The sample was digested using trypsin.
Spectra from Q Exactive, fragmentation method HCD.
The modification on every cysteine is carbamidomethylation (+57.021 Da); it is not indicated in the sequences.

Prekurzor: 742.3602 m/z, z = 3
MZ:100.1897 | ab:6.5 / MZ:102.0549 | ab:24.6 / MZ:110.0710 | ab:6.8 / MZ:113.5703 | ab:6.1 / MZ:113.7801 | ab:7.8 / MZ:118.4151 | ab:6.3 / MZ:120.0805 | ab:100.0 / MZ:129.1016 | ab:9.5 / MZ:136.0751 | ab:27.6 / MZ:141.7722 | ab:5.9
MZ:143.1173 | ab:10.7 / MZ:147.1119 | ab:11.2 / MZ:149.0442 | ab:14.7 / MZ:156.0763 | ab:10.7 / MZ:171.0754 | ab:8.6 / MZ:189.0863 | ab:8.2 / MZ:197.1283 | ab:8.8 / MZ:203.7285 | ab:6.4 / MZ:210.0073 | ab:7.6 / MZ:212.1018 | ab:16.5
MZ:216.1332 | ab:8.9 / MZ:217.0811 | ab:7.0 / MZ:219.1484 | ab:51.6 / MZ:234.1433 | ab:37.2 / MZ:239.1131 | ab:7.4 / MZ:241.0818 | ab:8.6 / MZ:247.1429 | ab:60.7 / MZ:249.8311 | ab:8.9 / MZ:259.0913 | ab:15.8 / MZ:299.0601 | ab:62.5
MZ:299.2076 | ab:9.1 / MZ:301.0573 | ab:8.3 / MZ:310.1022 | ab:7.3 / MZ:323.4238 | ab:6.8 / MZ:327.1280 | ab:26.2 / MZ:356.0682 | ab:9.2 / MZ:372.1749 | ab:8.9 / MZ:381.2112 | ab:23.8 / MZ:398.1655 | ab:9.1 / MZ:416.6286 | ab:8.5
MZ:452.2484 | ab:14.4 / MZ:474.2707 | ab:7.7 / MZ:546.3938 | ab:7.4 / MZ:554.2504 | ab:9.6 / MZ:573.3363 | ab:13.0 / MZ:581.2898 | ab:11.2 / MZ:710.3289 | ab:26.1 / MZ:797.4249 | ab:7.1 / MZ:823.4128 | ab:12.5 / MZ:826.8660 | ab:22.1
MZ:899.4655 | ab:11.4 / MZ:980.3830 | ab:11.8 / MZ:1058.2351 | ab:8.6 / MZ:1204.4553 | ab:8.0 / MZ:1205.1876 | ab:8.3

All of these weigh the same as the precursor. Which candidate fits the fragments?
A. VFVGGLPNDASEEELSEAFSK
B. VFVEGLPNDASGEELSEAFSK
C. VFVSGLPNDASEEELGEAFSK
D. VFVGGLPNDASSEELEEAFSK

Chosen: D (VFVGGLPNDASSEELEEAFSK).

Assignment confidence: 99%
Identified fragments:
102.0549 Imm-E
120.0805 Imm-F
129.1016 y1-H2O
147.1119 y1
189.0863 SE-CO internal
212.1018 PN internal
216.1332 y2-H2O
217.0811 SE internal
219.1484 a2
234.1433 y2
241.0818 EE-H2O internal
247.1429 b2
259.0913 EE internal
327.1280 PND internal
372.1749 EEL internal
381.2112 y3
398.1655 PNDA internal
452.2484 y4
573.3363 b6
581.2898 y5
710.3289 y6
823.4128 y7
826.8660 y15²⁺
899.4655 b9